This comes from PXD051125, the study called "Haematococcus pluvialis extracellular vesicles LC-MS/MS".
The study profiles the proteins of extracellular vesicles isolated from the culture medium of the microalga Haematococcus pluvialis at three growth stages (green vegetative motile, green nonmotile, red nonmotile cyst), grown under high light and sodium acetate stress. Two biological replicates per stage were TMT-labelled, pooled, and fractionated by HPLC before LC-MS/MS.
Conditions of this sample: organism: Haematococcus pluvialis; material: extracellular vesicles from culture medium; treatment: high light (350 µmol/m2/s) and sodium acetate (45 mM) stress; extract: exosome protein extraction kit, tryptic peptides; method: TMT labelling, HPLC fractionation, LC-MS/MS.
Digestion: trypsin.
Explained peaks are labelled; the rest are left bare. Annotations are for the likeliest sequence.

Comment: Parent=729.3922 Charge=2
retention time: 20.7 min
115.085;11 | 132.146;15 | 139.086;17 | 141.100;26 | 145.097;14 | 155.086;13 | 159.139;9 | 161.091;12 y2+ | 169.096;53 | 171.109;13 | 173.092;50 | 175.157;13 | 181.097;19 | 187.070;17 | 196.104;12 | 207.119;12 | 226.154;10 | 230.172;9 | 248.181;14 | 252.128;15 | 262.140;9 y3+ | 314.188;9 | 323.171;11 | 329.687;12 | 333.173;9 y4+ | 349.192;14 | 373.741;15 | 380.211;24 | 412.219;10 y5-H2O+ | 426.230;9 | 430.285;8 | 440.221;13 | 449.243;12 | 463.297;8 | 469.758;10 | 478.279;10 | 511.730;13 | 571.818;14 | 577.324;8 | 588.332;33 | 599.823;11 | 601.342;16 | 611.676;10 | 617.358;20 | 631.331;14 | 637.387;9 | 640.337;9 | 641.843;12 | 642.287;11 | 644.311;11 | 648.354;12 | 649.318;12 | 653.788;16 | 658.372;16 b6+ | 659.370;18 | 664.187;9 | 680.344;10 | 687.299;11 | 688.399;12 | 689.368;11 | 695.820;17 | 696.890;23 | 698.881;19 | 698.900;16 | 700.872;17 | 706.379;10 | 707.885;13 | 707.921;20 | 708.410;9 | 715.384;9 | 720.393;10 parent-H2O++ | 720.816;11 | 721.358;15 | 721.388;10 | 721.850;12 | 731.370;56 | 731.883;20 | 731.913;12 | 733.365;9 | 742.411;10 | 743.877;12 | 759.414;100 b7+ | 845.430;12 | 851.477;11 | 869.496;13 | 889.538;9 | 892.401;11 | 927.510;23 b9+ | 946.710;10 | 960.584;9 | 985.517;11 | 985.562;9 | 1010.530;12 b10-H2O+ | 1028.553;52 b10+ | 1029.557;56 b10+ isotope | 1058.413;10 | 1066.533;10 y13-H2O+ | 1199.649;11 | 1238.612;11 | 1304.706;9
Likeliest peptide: [TMT6plex]-GSAAAATPATPATAA (99%)
Modified residues: a TMT 6/10/11-plex tag on the N-terminus | Formula: C59[13C]4H105N16[15N]O22 | Calculated mass: 1456.7725 Da | Mass error: -1.8 ppm | Backbone bonds with an ion: 7 of 14 | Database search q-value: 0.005 | Specificity: one end was not made by the enzyme